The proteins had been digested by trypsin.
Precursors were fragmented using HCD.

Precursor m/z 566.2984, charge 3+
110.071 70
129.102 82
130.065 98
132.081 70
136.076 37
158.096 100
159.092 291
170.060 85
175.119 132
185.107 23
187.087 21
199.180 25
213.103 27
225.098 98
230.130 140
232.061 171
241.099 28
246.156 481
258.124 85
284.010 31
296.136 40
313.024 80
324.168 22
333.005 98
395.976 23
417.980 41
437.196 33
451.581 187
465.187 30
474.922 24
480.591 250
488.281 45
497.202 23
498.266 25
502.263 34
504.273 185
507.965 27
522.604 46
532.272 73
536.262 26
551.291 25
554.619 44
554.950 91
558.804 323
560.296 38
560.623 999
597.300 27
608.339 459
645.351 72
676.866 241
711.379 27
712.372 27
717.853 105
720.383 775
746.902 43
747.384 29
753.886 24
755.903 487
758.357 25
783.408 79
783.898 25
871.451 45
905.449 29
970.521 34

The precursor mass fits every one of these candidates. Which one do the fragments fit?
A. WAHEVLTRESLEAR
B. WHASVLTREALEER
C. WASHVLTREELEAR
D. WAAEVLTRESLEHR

Which one? C, WASHVLTREELEAR. Count of matched b and y ions: 6 for A, 5 for B, 10 for C and 4 for D.

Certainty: firm
Fragment matches: imm. H (110.07), imm. W (159.09), y1 (175.12), internal-SH (225.10), a2 (230.13), y2 (246.16), b2 (258.12), internal-ASH (296.14), internal-SHV (324.17), y11 3+ (451.58), y12 3+ (480.59), y4 (488.28), y8 2+ (502.26), y13 3+ (504.27), b9-NH3 2+ (532.27), y9 2+ (558.80), prec-H2O 3+ (560.30), prec-NH3 3+ (560.62), y10 2+ (608.34), y11 2+ (676.87), y12-H2O 2+ (711.38), b12-NH3 2+ (717.85), y12 2+ (720.38), y13-H2O 2+ (746.90), y13-NH3 2+ (747.38), y13 2+ (755.90)